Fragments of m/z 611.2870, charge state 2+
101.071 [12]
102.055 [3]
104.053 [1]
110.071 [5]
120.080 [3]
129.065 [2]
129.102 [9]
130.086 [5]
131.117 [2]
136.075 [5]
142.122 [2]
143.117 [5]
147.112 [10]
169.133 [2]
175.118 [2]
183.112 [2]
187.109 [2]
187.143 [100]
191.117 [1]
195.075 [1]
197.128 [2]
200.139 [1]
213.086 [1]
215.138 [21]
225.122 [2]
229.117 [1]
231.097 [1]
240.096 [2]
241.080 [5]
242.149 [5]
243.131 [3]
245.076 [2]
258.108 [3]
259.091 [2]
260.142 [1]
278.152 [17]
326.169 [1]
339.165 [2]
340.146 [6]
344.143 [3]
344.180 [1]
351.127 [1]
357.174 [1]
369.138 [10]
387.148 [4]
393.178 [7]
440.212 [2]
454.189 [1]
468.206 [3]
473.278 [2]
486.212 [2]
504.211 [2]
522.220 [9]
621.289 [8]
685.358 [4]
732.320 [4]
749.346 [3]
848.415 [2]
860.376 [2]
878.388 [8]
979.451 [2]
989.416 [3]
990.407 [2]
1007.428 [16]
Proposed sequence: TLEEQVEDMK
Assignment confidence: 99%
Modified residues: none
Calculated mass: 1220.5595 Da
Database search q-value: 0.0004
Neutral mass: 1220.559 Da
Residues whose order the peaks leave open: T1-L2
Identified fragments: 187.143: a2; 215.138: b2; 278.152: y2; 1007.428: y8; 101.071: immonium Q; 369.138: internal-EEQ-H2O; 147.112: y1; 522.220: y4; 129.102: y1-H2O; 621.289: y5; 878.388: y7; 393.178: y3; 241.080: internal-EE-H2O; 130.086: y1-NH3; 732.320: y6-NH3; 387.148: internal-EEQ; 749.346: y6; 344.143: internal-VED; 258.108: internal-EQ; 102.055: immonium E; 243.131: internal-LE; 989.416: y8-H2O; 504.211: y4-H2O; 860.376: y7-H2O; 240.096: internal-EQ-H2O; 245.076: internal-ED; 339.165: internal-EQV-H2O; 259.091: internal-EE; 990.407: y8-NH3; 197.128: b2-H2O; 225.122: internal-LE-H2O; 344.180: b3; 260.142: y2-H2O; 357.174: internal-EQV; 104.053: immonium M; 326.169: b3-H2O; 229.117: internal-VE; 231.097: internal-EE-CO

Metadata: The proteins had been digested by trypsin. Analysis was carried out on Q Exactive. Fragment peaks have been charge-reduced to 1+ wherever their charge could be determined.